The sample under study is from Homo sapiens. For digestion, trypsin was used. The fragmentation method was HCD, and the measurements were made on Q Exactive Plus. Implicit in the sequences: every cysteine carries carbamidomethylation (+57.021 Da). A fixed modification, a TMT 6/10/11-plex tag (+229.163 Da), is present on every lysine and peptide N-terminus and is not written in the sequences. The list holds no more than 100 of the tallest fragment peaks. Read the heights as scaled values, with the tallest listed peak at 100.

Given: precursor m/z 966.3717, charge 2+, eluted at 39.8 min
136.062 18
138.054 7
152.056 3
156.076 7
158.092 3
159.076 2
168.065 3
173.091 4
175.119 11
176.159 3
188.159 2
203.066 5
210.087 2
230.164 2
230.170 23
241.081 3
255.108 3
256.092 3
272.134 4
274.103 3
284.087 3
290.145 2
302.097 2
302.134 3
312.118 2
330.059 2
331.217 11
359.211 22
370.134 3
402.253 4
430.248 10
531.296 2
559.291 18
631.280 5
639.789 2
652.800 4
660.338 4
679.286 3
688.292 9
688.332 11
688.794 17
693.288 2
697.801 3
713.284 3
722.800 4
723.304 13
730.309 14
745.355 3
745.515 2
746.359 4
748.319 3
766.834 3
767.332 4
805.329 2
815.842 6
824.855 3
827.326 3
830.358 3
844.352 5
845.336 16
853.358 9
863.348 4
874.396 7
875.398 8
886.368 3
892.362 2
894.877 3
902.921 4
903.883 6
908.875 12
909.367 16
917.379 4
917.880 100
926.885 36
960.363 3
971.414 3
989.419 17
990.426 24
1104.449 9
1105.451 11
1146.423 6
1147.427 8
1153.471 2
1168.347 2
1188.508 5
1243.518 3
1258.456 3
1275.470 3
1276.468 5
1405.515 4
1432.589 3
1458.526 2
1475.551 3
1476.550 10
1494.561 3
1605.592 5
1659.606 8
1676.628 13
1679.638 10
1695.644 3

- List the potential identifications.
  EAEEGEDDRDS(+79.97)ANGE (99%)

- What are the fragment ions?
  230.17: tag ion
302.10: y3-NH3
331.22: a1
359.21: b1
402.25: a2
430.25: b2
531.30: a3
559.29: b3
660.34: a4
679.29: b10-H2O++
688.29: b10++
688.33: b4
722.80: b11-H3PO4++
730.31: y7-H3PO4
745.36: b5
845.34: y8-H3PO4
874.40: b6
875.40: b6 M+1
917.38: parent-H3PO4++
960.36: y9-H3PO4
971.41: b7-H2O
989.42: b7
1104.45: b8
1105.45: b8 M+1
1146.42: y11-H3PO4
1147.43: y11-H3PO4 M+1
1243.52: b9-NH3
1275.47: y12-H3PO4
1475.55: y14-H3PO4

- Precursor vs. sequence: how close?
  Referenced to the computed m/z of 966.3707, the error is +1.0 ppm.